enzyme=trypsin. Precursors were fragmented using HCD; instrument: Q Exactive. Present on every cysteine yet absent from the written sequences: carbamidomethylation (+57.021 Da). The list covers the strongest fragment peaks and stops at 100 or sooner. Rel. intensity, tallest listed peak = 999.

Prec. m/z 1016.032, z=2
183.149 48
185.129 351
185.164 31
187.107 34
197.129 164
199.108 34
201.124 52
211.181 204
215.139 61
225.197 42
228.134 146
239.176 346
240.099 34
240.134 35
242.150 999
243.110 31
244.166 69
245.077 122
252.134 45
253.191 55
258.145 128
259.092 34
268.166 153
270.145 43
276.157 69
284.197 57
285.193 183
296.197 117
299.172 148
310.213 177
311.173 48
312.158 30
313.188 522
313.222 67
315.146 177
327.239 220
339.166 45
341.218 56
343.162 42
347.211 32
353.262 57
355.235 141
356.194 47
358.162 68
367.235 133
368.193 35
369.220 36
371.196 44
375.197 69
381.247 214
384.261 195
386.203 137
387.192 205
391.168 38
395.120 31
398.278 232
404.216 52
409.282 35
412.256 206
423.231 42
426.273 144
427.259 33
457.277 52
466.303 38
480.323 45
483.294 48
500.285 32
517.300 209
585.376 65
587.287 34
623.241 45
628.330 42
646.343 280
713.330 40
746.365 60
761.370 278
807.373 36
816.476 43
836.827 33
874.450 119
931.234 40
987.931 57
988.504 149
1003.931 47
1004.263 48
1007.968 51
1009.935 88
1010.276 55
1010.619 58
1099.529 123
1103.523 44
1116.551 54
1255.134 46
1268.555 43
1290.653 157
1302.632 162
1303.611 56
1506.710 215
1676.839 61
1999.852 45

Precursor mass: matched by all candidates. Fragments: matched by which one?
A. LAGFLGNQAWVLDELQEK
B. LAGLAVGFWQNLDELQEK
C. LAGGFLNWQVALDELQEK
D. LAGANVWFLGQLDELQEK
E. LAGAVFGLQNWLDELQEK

B, peptide LAGLAVGFWQNLDELQEK.

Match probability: 99%
Ion assignments:
b3 242.150
AGLA internal 313.188
b2 185.129
y5 646.343
y6 761.370
a5 398.278
a4 327.239
y4 517.300
y3-NH3 387.192
y10 1302.632
y8 988.504
AVG internal 228.134
b5 426.273
b4 355.235
y3-H2O 386.203
y2-H2O 258.145
y9-NH3 1099.529
y7 874.450
y2 276.157
LDE internal 358.162
y14 1676.839
LAV internal 284.197
GLAV internal 341.218
y9 1116.551
y3 404.216
QNL internal 356.194
ELQ internal 371.196
NLD internal 343.162
y5-H2O 628.330